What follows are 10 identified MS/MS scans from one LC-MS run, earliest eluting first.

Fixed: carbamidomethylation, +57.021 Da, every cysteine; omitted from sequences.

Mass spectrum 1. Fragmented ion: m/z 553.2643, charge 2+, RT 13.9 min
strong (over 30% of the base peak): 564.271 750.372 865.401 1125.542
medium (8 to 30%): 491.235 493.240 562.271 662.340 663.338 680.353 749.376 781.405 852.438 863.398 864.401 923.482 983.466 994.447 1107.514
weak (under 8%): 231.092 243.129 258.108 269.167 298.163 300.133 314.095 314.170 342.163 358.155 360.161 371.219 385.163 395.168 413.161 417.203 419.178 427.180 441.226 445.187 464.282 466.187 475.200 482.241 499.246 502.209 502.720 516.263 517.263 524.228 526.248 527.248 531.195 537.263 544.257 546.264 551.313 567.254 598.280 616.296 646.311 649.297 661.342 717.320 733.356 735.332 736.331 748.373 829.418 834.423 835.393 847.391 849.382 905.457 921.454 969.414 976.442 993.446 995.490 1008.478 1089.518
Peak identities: [(243.129, "b(2)"), (358.155, "b(3)"), (427.180, "b(4)-H2O"), (445.187, "b(4)"), (491.235, "y(4)"), (516.263, "a(5)"), (526.248, "b(5)-H2O"), (544.257, "b(5)"), (562.271, "y(5)"), (661.342, "y(6)"), (748.373, "y(7)"), (863.398, "y(8)")]
Rank 1: LEDSVAGCVR, 90%
Modifications: only the fixed ones
Elemental formula: C44H76N14O17S
Theoretical neutral mass: 1104.5234 Da
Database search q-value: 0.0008

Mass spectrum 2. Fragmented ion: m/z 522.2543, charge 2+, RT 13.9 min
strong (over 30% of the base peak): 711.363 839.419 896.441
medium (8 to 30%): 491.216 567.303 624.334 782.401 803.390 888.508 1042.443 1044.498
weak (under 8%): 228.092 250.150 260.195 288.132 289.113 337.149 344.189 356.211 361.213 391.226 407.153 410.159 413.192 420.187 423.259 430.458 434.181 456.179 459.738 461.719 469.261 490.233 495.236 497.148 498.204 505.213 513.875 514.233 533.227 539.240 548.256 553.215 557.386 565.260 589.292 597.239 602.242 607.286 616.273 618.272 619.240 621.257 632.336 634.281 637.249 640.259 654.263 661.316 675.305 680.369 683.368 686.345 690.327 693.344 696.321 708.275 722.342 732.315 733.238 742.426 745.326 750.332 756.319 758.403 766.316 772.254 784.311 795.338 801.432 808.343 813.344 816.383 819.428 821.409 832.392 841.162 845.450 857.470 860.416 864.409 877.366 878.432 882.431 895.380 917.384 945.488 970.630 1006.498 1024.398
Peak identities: [(260.195, "y(2)"), (289.113, "internal SGGS"), (420.187, "b(5)"), (423.259, "y(3)"), (567.303, "y(5)"), (621.257, "b(8)"), (624.334, "y(6)"), (693.344, "y(7)-H2O"), (711.363, "y(7)"), (766.316, "b(9)-H2O"), (782.401, "y(8)"), (784.311, "b(9)"), (821.409, "y(9)-H2O"), (839.419, "y(9)"), (878.432, "y(10)-H2O"), (896.441, "y(10)")]
Rank 1: FGGASGGSYIK, 99%
Modifications: none
Elemental formula: C47H70N12O15
Theoretical neutral mass: 1042.5084 Da
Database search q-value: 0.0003

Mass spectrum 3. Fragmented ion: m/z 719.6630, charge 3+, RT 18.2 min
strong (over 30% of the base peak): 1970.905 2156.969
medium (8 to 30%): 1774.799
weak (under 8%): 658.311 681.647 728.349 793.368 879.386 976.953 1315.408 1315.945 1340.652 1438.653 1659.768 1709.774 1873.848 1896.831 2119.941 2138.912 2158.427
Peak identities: [(728.349, "y(13)²⁺"), (793.368, "y(7)"), (879.386, "y(16)-NH3²⁺"), (976.953, "y(18)-H2O²⁺"), (1340.652, "y(12)"), (1438.653, "y(13)-NH3"), (1659.768, "y(15)"), (1774.799, "y(16)"), (1873.848, "y(17)"), (1970.905, "y(18)"), (2156.969, "precursor")]
Rank 1: DAPVDGFDGKPHQGPYVDDK, 90%
Modifications: none
Elemental formula: C95H137N25O33
Theoretical neutral mass: 2155.9811 Da
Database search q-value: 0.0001

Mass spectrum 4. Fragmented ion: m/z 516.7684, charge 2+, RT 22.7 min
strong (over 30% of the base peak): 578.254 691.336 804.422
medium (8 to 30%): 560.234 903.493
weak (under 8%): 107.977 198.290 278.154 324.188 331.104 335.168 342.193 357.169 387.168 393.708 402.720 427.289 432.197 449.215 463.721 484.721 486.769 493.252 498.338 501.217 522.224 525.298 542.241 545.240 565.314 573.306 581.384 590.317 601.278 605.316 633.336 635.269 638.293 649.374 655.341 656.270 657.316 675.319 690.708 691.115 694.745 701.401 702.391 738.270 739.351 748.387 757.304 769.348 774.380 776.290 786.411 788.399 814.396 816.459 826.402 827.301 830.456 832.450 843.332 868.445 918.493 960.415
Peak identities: [(324.188, "b(3)-H2O"), (335.168, "y(3)"), (393.708, "y(7)-H2O²⁺"), (402.720, "y(7)²⁺"), (432.197, "y(4)-NH3"), (449.215, "y(4)"), (578.254, "y(5)"), (691.336, "y(6)"), (786.411, "y(7)-H2O"), (804.422, "y(7)"), (903.493, "y(8)")]
Rank 1: EVLLENMGK, 99%
Modifications: none
Elemental formula: C44H77N11O15S
Theoretical neutral mass: 1031.5321 Da
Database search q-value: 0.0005

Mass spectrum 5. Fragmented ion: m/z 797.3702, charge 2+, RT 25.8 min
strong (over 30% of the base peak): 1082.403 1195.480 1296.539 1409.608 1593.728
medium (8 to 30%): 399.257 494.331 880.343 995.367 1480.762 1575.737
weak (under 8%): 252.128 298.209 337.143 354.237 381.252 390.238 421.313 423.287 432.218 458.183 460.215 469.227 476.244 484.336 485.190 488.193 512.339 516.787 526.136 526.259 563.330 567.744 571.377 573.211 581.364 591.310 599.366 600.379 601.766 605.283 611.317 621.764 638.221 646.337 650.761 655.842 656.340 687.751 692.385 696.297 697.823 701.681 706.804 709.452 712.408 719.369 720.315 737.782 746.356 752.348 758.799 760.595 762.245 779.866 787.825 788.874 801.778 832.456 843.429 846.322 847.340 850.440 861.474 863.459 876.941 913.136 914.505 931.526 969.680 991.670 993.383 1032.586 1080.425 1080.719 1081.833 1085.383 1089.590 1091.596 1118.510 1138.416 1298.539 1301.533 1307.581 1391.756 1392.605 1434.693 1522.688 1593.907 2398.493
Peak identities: [(298.209, "b(3)"), (381.252, "b(4)-H2O"), (399.257, "b(4)"), (476.244, "y(4)"), (494.331, "b(5)-H2O"), (512.339, "b(5)"), (571.377, "a(6)"), (581.364, "b(6)-H2O"), (599.366, "b(6)"), (605.283, "y(5)"), (696.297, "y(12)-H2O²⁺"), (720.315, "y(6)"), (880.343, "y(7)"), (995.367, "y(8)"), (1082.403, "y(9)"), (1118.510, "b(10)"), (1195.480, "y(10)"), (1296.539, "y(11)"), (1392.605, "y(12)-NH3"), (1409.608, "y(12)"), (1522.688, "y(13)"), (1593.728, "precursor")]
Rank 1: AILTLSDCDEETAR, 99%
Modifications: only the fixed ones
Elemental formula: C64H108N18O27S
Theoretical neutral mass: 1592.7352 Da
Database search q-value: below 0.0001

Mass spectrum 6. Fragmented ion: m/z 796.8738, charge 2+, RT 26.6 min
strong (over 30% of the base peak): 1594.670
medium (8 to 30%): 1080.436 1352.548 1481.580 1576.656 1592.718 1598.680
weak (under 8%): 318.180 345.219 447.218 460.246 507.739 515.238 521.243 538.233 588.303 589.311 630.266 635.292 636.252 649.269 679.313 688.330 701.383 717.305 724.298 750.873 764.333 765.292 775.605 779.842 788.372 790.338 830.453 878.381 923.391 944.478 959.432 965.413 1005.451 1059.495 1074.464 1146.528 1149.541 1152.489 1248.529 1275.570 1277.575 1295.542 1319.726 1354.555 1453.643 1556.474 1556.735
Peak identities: [(318.180, "b(3)"), (345.219, "y(3)"), (447.218, "b(4)"), (460.246, "y(4)"), (521.243, "y(9)-H2O²⁺"), (588.303, "y(5)"), (649.269, "b(6)"), (679.313, "y(12)-NH3²⁺"), (701.383, "y(6)"), (788.372, "precursor-NH3²⁺"), (944.478, "y(8)"), (1005.451, "b(9)"), (1059.495, "y(9)"), (1146.528, "y(10)"), (1248.529, "b(11)"), (1275.570, "y(11)")]
Rank 1: AFVESDDQIQDGLR, 90%
Modifications: none
Elemental formula: C67H105N19O26
Theoretical neutral mass: 1591.7478 Da
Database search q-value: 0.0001

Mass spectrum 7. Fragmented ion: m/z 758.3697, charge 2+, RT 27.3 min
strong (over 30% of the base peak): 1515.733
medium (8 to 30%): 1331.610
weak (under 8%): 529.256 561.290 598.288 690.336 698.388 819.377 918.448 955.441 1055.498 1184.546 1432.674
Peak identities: [(561.290, "y(5)"), (598.288, "b(5)"), (690.336, "y(6)"), (819.377, "y(7)"), (918.448, "y(8)"), (955.441, "b(8)"), (1055.498, "y(9)"), (1184.546, "y(10)"), (1331.610, "y(11)"), (1515.733, "precursor")]
Rank 1: ALFEHVEELSEGR, 99%
Modifications: none
Elemental formula: C66H102N18O23
Theoretical neutral mass: 1514.7365 Da
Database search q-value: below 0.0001

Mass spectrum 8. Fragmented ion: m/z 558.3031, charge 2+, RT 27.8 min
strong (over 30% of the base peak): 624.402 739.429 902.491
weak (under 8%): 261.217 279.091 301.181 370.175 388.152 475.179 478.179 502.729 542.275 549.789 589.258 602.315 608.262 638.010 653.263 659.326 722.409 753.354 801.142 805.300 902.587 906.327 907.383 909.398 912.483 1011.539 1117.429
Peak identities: [(475.179, "b(4)-NH3"), (549.789, "precursor-NH3²⁺"), (589.258, "b(5)"), (624.402, "y(6)"), (722.409, "y(7)-NH3"), (739.429, "y(7)"), (902.491, "y(8)")]
Rank 1: NVYDPLIGPK, 90%
Modifications: none
Elemental formula: C52H82N12O15
Theoretical neutral mass: 1114.6023 Da
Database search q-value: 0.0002

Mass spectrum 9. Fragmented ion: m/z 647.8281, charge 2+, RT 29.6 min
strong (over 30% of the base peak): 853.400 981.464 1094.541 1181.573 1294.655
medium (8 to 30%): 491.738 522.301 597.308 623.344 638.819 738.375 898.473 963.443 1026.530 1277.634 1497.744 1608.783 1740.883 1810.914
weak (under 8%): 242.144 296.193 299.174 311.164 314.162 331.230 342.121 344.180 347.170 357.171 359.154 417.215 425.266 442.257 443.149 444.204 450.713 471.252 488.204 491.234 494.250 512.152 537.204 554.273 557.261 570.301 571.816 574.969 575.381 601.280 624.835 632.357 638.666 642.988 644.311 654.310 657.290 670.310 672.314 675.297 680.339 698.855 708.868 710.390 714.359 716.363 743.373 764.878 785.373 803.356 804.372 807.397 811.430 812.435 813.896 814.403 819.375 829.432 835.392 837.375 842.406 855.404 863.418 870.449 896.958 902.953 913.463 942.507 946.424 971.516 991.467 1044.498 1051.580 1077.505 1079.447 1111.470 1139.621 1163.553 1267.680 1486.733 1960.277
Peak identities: [(296.193, "b(3)-H2O"), (444.204, "internal SIQD"), (491.234, "y(8)²⁺"), (522.301, "y(4)"), (623.344, "y(5)"), (654.310, "b(6)-H2O"), (672.314, "b(6)"), (738.375, "y(6)"), (835.392, "y(7)-H2O"), (853.400, "y(7)"), (963.443, "y(8)-H2O"), (981.464, "y(8)"), (1077.505, "y(9)-NH3"), (1094.541, "y(9)"), (1163.553, "y(10)-H2O"), (1181.573, "y(10)"), (1294.655, "precursor")]
Rank 1: ISIQDDTSFIR, 99%
Modifications: none
Elemental formula: C56H91N15O20
Theoretical neutral mass: 1293.6565 Da
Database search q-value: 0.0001
Apparently also in the isolation window: MALETEQIGASTLGDLHR/3 at m/z 647.99, with y(5) 597.308, b(6) 675.297, y(6) 710.390, b(7) 803.356, y(8) 898.473, y(10) 1026.530, b(10) 1044.498, y(17) 1810.914

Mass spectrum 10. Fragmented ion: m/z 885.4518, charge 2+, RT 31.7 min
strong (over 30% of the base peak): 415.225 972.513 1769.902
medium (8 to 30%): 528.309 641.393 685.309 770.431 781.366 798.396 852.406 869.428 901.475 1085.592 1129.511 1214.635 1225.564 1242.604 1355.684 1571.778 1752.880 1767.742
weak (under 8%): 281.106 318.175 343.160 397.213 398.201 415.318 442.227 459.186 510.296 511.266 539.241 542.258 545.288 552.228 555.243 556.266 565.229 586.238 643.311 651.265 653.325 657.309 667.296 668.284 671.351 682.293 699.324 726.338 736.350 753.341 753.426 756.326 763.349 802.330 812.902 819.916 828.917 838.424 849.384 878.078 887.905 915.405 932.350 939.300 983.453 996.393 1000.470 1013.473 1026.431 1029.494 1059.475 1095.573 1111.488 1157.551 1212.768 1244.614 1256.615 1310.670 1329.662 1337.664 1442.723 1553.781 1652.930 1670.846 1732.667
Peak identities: [(318.175, "y(3)"), (343.160, "internal VEN"), (398.201, "y(4)-NH3"), (415.225, "y(4)"), (442.227, "b(4)"), (528.309, "y(5)"), (539.241, "b(5)-NH3"), (556.266, "b(5)"), (641.393, "y(6)"), (667.296, "b(6)-H2O"), (668.284, "b(6)-NH3"), (685.309, "b(6)"), (770.431, "y(7)"), (781.366, "b(7)-NH3"), (798.396, "b(7)"), (852.406, "b(8)-NH3"), (869.428, "b(8)"), (901.475, "y(8)"), (972.513, "y(9)"), (983.453, "b(9)-NH3"), (1000.470, "b(9)"), (1085.592, "y(10)"), (1111.488, "b(10)-H2O"), (1129.511, "b(10)"), (1214.635, "y(11)"), (1225.564, "b(11)-NH3"), (1242.604, "b(11)"), (1310.670, "y(12)-H2O"), (1337.664, "b(12)-H2O"), (1355.684, "b(12)"), (1442.723, "y(13)"), (1571.778, "y(14)"), (1670.846, "y(15)"), (1769.902, "precursor")]
Rank 1: VVENNELAMEIIPNGK, 99%
Modifications: none
Elemental formula: C76H128N20O26S
Theoretical neutral mass: 1768.9029 Da
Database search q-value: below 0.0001

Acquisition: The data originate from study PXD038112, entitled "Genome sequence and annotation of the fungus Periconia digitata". The sample was sourced from Periconia digitata. Conditions of this sample: strain: Y3 (CNCM I-4278); material: mycelium. Proteolysis: trypsin. Instrument used: timsTOF Pro.